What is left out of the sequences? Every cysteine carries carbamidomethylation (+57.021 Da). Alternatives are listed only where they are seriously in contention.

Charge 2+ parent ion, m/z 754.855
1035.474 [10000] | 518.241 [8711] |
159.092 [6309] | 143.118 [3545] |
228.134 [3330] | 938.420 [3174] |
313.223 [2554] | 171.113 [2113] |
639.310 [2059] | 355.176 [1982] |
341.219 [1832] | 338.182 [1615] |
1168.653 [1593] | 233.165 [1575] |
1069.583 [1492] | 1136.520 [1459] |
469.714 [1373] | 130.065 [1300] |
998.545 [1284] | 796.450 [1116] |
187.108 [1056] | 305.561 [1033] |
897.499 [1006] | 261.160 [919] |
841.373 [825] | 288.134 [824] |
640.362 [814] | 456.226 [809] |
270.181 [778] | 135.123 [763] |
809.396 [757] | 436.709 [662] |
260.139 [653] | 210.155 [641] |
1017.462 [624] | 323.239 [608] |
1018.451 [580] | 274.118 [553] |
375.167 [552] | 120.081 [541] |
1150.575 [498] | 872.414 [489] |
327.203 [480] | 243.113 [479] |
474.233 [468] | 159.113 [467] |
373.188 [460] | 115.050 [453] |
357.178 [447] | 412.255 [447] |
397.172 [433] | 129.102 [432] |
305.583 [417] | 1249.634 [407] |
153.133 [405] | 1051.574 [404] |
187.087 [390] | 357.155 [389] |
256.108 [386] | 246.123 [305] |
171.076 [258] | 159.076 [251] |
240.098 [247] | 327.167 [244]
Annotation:
- 159.092: imm. W
- 159.113: a2
- 187.108: b2
- 246.123: internal-SW-CO
- 256.108: internal-SW-H2O
- 260.139: internal-WT-CO
- 274.118: internal-SW
- 288.134: internal-WT
- 338.182: y2
- 355.176: b3-H2O
- 357.155: internal-SWT-H2O
- 373.188: b3
- 375.167: internal-SWT
- 397.172: internal-PPSD
- 456.226: b4-H2O
- 469.714: y8++
- 474.233: b4
- 518.241: y9++
- 639.310: y5
- 841.373: y7
- 938.420: y8
- 1017.462: y9-H2O
- 1018.451: y9-NH3
- 1035.474: y9
- 1136.520: y10
Leading candidate: VSWTPPSDSVDRY, very strong, 99%
PTMs: none
Formula: C67H97N17O23
Calculated mass: 1507.6943 Da
Cleavages seen: 7 of 12
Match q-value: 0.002
Protein match: Collagen alpha-1(XII) chain (Col12a1, Q60847)
Residues: 1403-1415
Organism: Mus musculus
Precursor neutral mass: 1507.695 Da
Cleavage: one end was not made by the enzyme

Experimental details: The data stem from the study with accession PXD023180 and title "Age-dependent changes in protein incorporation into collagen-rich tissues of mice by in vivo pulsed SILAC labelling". Species of origin: Mus musculus. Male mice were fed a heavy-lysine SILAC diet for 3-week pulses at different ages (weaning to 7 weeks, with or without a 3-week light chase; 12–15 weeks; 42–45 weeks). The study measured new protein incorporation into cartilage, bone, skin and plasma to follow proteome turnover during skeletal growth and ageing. Conditions of this sample: treatment: pulsed SILAC heavy lysine diet. The enzyme used for digestion was trypsin. Fragmentation technique: HCD.